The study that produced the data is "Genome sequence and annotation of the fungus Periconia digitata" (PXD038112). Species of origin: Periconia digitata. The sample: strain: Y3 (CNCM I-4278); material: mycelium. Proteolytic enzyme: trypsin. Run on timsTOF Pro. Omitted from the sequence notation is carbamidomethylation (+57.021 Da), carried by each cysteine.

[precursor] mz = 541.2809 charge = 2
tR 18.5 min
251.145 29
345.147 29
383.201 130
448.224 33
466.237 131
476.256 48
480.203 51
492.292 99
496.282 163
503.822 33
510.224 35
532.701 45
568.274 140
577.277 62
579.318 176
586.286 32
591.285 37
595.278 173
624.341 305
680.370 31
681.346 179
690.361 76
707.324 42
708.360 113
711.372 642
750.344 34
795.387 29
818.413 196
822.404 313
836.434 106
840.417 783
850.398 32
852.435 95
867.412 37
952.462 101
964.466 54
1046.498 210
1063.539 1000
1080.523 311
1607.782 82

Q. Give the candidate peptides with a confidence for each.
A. QIESGAIHIN
Estimated probability: 0.99

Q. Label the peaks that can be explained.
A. y3+ = 383.201, y4+ = 496.282, b6-H2O+ = 568.274, b6+ = 586.286, y6+ = 624.341, b7-H2O+ = 681.346, y7+ = 711.372, b8-H2O+ = 818.413, y8-H2O+ = 822.404, y8+ = 840.417

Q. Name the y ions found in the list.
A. y3, y4, y6, y7 and y8.